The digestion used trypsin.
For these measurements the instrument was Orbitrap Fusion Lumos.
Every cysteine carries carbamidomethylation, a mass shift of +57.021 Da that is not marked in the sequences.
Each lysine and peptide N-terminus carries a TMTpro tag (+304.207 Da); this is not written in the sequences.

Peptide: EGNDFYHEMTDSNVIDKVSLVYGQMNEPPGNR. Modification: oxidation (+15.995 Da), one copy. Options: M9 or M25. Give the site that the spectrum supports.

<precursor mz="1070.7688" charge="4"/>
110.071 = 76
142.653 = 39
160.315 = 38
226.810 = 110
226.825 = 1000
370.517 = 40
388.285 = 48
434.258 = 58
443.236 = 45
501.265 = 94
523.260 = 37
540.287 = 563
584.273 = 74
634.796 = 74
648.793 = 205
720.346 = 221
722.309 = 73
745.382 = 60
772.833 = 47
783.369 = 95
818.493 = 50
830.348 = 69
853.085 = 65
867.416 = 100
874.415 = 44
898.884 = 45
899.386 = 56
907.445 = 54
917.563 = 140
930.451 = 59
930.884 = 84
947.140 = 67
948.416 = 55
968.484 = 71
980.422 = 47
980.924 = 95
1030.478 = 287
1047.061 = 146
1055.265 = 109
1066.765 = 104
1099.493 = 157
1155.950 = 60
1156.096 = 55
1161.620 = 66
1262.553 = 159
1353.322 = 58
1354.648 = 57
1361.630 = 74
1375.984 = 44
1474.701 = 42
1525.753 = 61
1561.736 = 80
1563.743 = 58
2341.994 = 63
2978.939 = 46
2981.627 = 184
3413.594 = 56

With the modification at M9, the peptide reads EGNDFYHEM(+15.99)TDSNVIDKVSLVYGQMNEPPGNR. Localization to M9 is in line with y16++ at 1047.061, y10 at 1099.493 and y11 at 1262.553; localization to M25 is not.

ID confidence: 99%
Assignments:
* 110.071 = immonium H
* 434.258 = b1
* 443.236 = y4
* 523.260 = y5-NH3
* 540.287 = y5
* 584.273 = b7++
* 648.793 = b8++
* 720.346 = b4
* 722.309 = b9++
* 772.833 = b10++
* 783.369 = y7
* 830.348 = b11++
* 867.416 = b5
* 930.884 = b13++
* 980.422 = b14++
* 980.924 = b14++ isotope
* 1030.478 = b6
* 1047.061 = y16++
* 1099.493 = y10
* 1262.553 = y11
* 1361.630 = y12
* 1474.701 = y13
* 1561.736 = y14